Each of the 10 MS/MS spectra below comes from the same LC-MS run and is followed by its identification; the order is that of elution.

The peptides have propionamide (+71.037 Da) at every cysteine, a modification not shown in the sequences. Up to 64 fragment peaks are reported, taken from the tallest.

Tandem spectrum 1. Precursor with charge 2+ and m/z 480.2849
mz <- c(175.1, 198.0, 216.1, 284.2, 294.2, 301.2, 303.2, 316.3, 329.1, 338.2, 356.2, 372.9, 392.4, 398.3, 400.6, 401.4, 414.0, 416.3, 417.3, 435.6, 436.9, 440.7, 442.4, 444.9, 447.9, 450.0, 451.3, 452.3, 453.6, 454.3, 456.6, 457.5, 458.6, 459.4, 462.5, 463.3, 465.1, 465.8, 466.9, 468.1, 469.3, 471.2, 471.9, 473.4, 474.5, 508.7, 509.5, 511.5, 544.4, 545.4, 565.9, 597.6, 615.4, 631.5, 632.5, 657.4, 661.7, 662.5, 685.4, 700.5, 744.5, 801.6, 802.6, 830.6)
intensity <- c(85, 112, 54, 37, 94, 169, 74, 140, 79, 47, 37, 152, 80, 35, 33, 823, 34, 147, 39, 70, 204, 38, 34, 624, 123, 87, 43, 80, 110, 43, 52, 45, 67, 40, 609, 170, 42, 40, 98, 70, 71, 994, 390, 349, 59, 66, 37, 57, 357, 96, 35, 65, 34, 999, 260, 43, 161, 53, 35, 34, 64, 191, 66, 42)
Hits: {"ASGLSAGIKR": "firm, 99%"}
Formula: C40H74N14O13
Calculated monoisotopic mass: 958.5560 Da
Measured neutral mass: 958.555 Da
Interpreted peaks: y(1) 175.1, y(2) 303.2, y(4) 473.4, y(5) 544.4, y(6) 631.5, y(6) 2+ 316.3, y(7) 744.5, y(7) 2+ 372.9, y(8) 801.6, y(8) 2+ 401.4, y(9) 2+ 444.9, b(3) 216.1, b(8) 657.4, y(8)-H2O 2+ 392.4, b(3)-H2O 198.0, b(6)-H2O 469.3, a(4) 301.2, y(3) or b(5) 416.3, precursor-H2O 2+ 471.2, y(4) isotope 474.5, y(5) isotope 545.4, y(6) isotope 632.5, y(8) isotope 802.6

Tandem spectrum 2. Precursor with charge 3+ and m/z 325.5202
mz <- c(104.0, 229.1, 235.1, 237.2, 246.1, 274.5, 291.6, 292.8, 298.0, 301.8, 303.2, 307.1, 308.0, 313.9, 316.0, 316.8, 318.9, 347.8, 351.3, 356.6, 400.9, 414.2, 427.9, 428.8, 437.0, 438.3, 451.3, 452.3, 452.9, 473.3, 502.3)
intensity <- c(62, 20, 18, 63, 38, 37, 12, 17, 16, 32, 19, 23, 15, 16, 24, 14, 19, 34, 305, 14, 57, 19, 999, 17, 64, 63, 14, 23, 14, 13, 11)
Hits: {"CVVEAVKR": "firm, 99%"}
Formula: C41H75N13O12S
Calculated monoisotopic mass: 973.5379 Da
Measured neutral mass: 973.539 Da
Interpreted peaks: y(4) 2+ 237.2, y(5) 2+ 301.8, y(6) 2+ 351.3, a(2) 246.1

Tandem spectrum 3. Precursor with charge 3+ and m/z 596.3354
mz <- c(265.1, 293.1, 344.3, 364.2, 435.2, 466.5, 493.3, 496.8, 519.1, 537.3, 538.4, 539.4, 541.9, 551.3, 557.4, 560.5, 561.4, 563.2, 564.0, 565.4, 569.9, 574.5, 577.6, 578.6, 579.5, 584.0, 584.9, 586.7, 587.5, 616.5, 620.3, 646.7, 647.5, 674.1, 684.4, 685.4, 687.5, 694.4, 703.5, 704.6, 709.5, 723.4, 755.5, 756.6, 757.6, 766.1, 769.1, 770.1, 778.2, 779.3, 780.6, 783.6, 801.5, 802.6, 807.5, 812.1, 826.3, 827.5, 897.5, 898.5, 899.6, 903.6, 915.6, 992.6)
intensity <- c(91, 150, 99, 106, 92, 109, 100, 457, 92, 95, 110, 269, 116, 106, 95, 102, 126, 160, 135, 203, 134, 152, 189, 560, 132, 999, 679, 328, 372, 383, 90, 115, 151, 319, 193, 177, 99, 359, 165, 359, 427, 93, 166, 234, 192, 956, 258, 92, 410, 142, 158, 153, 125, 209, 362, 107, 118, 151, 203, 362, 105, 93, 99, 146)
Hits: {"QKLADLNTTDLEVAKK": "firm, 99%"}
Formula: C77H135N21O27
Calculated monoisotopic mass: 1785.9836 Da
Measured neutral mass: 1785.984 Da
Interpreted peaks: y(5) 574.5, y(6) 687.5, y(7) 802.6, y(8) 903.6, y(11) 2+ 616.5, y(12) 2+ 674.1, y(13) 2+ 709.5, y(14) 2+ 766.1, b(9) 2+ 493.3

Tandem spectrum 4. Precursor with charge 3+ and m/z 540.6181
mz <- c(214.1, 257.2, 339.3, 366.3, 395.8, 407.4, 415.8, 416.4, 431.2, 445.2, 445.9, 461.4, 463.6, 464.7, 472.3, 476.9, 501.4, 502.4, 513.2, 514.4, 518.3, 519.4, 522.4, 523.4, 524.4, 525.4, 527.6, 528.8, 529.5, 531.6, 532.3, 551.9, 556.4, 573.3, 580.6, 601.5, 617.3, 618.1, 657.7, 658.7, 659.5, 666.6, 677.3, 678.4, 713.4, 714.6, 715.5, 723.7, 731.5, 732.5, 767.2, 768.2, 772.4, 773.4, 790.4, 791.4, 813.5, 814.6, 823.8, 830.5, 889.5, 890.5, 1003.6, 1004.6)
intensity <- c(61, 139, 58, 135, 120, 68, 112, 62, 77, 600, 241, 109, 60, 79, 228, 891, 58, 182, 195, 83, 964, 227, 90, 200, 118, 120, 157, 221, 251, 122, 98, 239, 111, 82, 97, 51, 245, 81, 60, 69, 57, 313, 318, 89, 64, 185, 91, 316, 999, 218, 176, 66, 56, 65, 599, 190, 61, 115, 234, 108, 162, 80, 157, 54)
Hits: {"SSNPYQIVNVGSLNK": "firm, 99%"}
Formula: C70H114N20O24
Calculated monoisotopic mass: 1618.8315 Da
Measured neutral mass: 1618.832 Da
Interpreted peaks: y(4) 461.4, y(5) 518.3, y(6) 617.3, y(7) 731.5, y(7) 2+ 366.3, y(8) 830.5, y(8) 2+ 415.8, y(9) 2+ 472.3, y(12) 2+ 666.6, y(13) 2+ 723.7, y(14) 2+ 767.2, b(6) 677.3, b(7) 790.4, b(7) 2+ 395.8, b(8) 889.5, b(8) 2+ 445.2, b(9) 1003.6, b(9) 2+ 502.4, b(10) 2+ 551.9, b(11) 2+ 580.6, y(7)-H2O 713.4, y(8)-NH3 813.5, b(7)-H2O 772.4, b(7)-NH3 773.4, y(5) isotope 519.4, b(6) isotope 678.4, y(7) isotope 732.5, b(7) isotope 791.4, b(8) isotope 890.5, b(9) isotope 1004.6

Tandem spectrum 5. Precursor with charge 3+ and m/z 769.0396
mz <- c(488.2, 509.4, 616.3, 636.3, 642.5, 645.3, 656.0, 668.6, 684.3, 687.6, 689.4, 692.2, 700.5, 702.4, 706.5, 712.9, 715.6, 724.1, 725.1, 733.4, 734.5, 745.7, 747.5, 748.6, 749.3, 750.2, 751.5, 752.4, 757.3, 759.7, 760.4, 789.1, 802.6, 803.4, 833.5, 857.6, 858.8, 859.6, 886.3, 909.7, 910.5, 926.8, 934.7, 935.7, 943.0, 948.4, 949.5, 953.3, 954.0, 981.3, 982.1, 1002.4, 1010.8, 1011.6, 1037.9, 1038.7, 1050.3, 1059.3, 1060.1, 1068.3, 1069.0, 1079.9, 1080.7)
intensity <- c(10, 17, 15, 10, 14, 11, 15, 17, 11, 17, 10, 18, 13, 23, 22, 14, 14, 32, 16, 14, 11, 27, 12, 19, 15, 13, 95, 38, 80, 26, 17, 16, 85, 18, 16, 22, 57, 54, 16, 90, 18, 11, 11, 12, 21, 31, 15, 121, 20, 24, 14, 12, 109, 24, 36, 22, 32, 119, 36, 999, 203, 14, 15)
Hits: {"AVDDSTLTEEEEKELNNIQK": "firm, 99%"}
Formula: C95H157N25O41
Calculated monoisotopic mass: 2304.0969 Da
Measured neutral mass: 2304.097 Da
Interpreted peaks: y(13) 2+ 802.6, y(15) 2+ 909.7, y(16) 2+ 953.3, y(17) 2+ 1010.8, y(18) 2+ 1068.3, b(7) 702.4, y(18)-H2O 2+ 1059.3

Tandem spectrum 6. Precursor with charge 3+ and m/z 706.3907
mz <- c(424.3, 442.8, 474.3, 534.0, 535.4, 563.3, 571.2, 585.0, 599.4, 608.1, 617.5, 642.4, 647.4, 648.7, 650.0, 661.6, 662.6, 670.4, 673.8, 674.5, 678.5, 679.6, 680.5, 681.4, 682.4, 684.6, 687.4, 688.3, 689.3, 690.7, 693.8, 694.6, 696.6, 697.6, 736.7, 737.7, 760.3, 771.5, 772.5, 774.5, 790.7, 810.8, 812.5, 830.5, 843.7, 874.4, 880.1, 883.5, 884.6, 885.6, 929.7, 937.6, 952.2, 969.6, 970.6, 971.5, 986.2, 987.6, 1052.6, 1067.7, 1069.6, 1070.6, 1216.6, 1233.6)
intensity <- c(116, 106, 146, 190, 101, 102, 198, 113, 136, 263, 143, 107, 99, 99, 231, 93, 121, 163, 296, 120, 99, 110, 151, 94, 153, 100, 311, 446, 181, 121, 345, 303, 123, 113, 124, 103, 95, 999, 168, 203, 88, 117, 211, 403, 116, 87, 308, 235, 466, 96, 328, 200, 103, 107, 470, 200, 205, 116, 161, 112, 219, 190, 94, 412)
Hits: {"VLGNITVGDNSYIGANAVVLK": "good, 90%"}
Formula: C94H157N25O30
Calculated monoisotopic mass: 2116.1528 Da
Measured neutral mass: 2116.150 Da
Interpreted peaks: y(8) 771.5, y(9) 884.6, y(13) 2+ 682.4, b(12) 1233.6, b(12) 2+ 617.5, b(17) 2+ 830.5, b(18) 2+ 880.1, b(19) 2+ 929.7, b(20) 2+ 986.2, y(8) isotope 772.5, y(9) isotope 885.6

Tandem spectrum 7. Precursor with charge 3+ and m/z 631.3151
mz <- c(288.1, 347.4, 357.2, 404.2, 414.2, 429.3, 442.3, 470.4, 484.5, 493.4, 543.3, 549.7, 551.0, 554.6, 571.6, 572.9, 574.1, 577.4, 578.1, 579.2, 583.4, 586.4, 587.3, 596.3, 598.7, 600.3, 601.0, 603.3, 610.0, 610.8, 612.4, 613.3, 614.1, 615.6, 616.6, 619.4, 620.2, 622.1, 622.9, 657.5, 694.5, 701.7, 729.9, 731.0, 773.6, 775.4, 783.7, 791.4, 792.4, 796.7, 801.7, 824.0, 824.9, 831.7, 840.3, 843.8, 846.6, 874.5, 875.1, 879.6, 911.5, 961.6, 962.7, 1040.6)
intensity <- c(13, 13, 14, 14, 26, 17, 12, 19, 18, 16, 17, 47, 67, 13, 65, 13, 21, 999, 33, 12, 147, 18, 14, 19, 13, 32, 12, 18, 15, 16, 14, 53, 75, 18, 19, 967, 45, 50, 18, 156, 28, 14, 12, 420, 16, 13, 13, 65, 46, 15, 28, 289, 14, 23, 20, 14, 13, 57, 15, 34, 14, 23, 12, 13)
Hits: {"GSTWFNVDQYPHISLK": "firm, 99%"}
Formula: C88H126N22O25
Calculated monoisotopic mass: 1890.9264 Da
Measured neutral mass: 1890.923 Da
Interpreted peaks: y(6) 694.5, y(9) 2+ 551.0, y(11) 2+ 657.5, y(12) 2+ 731.0, y(13) 2+ 824.0, y(13) 3+ 549.7, y(14) 2+ 874.5, y(14) 3+ 583.4, y(14)-H2O 3+ 577.4, b(4)-H2O 414.2

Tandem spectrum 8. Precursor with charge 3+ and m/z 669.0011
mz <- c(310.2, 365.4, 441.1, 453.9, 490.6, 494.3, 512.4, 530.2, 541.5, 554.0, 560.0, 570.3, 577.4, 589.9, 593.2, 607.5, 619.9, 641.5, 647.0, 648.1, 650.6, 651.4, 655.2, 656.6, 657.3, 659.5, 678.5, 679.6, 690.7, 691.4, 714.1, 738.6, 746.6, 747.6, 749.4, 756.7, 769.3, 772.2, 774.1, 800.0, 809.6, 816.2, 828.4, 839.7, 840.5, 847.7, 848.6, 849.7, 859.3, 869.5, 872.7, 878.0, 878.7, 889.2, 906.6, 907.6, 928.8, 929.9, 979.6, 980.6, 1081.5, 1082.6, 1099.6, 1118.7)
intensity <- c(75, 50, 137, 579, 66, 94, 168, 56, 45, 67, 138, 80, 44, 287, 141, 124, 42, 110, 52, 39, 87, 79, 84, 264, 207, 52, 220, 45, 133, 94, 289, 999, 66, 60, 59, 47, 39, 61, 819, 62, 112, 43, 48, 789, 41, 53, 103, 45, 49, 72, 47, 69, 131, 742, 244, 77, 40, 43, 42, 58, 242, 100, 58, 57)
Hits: {"EVVMAGHYPDPMALSFLK": "firm, 99%"}
Formula: C92H141N21O25S2
Calculated monoisotopic mass: 2003.9849 Da
Measured neutral mass: 2003.981 Da
Interpreted peaks: y(4) 494.3, y(5) 607.5, y(6) 678.5, y(7) 809.6, y(8) 906.6, y(8) 2+ 453.9, y(10) 1118.7, y(10) 2+ 560.0, y(11) 2+ 641.5, y(13) 2+ 738.6, y(14) 2+ 774.1, y(15) 2+ 839.7, y(16) 2+ 889.2, y(16) 3+ 593.2, b(10) 1099.6, b(15) 2+ 800.0, b(5)-H2O 512.4, b(6)-NH3 570.3, b(8)-H2O 869.5, b(10)-H2O 1081.5, b(11)-H2O 2+ 589.9, y(6) isotope 679.6, y(8) isotope 907.6, b(10)-H2O isotope 1082.6

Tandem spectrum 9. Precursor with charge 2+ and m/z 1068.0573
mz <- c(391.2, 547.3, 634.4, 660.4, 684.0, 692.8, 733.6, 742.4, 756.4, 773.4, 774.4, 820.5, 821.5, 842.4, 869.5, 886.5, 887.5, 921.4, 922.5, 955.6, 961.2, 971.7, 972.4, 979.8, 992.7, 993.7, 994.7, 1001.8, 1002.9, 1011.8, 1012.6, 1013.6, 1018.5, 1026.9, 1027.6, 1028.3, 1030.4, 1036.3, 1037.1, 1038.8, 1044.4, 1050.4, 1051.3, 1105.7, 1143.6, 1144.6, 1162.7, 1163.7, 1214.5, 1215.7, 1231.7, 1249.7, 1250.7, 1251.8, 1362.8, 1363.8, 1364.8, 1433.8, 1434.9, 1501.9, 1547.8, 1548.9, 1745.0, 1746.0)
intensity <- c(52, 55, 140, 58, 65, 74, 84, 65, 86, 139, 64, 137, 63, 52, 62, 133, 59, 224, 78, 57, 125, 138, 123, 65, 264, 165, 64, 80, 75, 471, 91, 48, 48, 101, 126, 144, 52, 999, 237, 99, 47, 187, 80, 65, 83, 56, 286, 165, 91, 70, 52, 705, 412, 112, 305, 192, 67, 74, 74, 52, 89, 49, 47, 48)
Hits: {"IPETM(+15.99)NAISGLATSVSGVLMK": "firm, 99%"}
Formula: C91H159N23O31S2
Calculated monoisotopic mass: 2134.1014 Da
Measured neutral mass: 2134.100 Da
Interpreted peaks: y(3) 391.2, y(5) 547.3, y(6) 634.4, y(7) 733.6, y(8) 820.5, y(9) 921.4, y(10) 992.7, y(11) 1105.7, y(12) 1162.7, y(13) 1249.7, y(14) 1362.8, y(15) 1433.8, y(16) 1547.8, y(20) 2+ 1011.8, b(7) 773.4, b(8) 886.5, b(10) 1030.4, b(11) 1143.6, b(12) 1214.5, b(15) 1501.9, b(18) 1745.0, y(13)-H2O 1231.7, b(7)-NH3 756.4, b(8)-NH3 869.5, b(7) isotope 774.4, y(8) isotope 821.5, b(8) isotope 887.5, y(9) isotope 922.5, y(10) isotope 993.7, y(12) isotope 1163.7, b(12) isotope 1215.7, y(13) isotope 1250.7, y(14) isotope 1363.8, y(15) isotope 1434.9, y(16) isotope 1548.9, b(18) isotope 1746.0

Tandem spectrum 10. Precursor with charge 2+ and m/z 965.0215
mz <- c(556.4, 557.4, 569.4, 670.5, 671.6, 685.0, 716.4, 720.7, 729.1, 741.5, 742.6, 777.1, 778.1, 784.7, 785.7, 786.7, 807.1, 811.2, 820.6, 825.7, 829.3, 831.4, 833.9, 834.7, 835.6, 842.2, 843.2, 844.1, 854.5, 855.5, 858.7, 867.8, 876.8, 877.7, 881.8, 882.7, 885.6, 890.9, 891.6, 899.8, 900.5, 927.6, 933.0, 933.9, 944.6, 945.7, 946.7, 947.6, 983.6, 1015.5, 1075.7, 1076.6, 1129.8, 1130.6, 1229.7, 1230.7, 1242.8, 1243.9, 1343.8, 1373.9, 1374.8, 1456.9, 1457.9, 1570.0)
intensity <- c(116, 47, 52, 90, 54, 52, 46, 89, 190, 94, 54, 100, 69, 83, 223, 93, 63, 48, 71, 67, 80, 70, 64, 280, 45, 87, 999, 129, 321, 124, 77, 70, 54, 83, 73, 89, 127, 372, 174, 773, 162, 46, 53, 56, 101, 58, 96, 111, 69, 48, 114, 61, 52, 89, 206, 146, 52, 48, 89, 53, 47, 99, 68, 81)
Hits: {"GKDAALNAIEM(+15.99)VNLLDII": "firm, 99%"}
Formula: C84H145N21O28S
Calculated monoisotopic mass: 1928.0289 Da
Measured neutral mass: 1928.028 Da
Interpreted peaks: y(8) 946.7, y(9) 1075.7, y(12) 1373.9, b(6) 556.4, b(7) 670.5, b(8) 741.5, b(9) 854.5, b(10) 983.6, b(11) 1130.6, b(12) 1229.7, b(13) 1343.8, b(14) 1456.9, b(14) 2+ 729.1, b(15) 1570.0, b(15) 2+ 785.7, b(16) 2+ 843.2, b(17) 2+ 899.8, y(5)-NH3 569.4, y(11)-NH3 1242.8, y(17)-H2O 2+ 927.6, b(6) isotope 557.4, b(8) isotope 742.6, b(9) isotope 855.5, y(9) isotope 1076.6, b(12) isotope 1230.7, y(11)-NH3 isotope 1243.9, y(12) isotope 1374.8, b(14) isotope 1457.9

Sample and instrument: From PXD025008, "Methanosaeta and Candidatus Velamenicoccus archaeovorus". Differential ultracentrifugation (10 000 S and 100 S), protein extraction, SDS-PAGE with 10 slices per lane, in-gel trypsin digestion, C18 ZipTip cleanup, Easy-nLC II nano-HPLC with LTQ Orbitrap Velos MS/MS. Cleavage enzyme: trypsin. Acquisition details: instrument LTQ Orbitrap Velos, fragmentation CID. Fragment m/z values are accurate only to about 0.5.